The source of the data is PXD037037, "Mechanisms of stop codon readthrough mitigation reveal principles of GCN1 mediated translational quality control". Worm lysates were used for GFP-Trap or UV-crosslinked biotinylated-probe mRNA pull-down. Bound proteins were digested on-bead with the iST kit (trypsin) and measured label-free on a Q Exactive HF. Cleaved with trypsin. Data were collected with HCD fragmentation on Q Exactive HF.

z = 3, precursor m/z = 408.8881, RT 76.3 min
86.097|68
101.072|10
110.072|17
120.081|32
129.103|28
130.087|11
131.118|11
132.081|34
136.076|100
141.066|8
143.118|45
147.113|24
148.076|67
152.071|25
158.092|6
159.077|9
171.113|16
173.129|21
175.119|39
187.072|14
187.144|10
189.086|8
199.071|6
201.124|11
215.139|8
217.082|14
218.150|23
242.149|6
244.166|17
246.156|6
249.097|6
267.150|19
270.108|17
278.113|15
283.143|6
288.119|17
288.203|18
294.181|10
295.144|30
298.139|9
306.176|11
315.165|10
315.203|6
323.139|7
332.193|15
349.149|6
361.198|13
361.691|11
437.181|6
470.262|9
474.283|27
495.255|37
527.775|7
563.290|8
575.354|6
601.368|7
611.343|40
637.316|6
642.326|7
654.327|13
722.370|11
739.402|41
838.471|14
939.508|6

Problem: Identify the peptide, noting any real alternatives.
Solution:
* VADTVQHWLR: 99%

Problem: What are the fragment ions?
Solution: 175.119 [y1 +R], 288.203 [y2 +L], 474.283 [y3 +W], 611.343 [y4 +H], 306.176 [y4 2+], 739.402 [y5 +Q], 838.471 [y6 +V], 939.508 [y7 +T], 470.262 [y7 2+], 527.775 [y8 2+ +D], 563.290 [y9 2+ +A], 171.113 [b2 +VA], 158.092 [y1-NH3], 722.370 [y5-NH3], 361.691 [y5-NH3 2+], 143.118 [a2], 270.108 [internal ADT-H2O], 288.119 [internal ADT], 86.097 [L/I immonium], 101.072 [Q immonium], 110.072 [H immonium]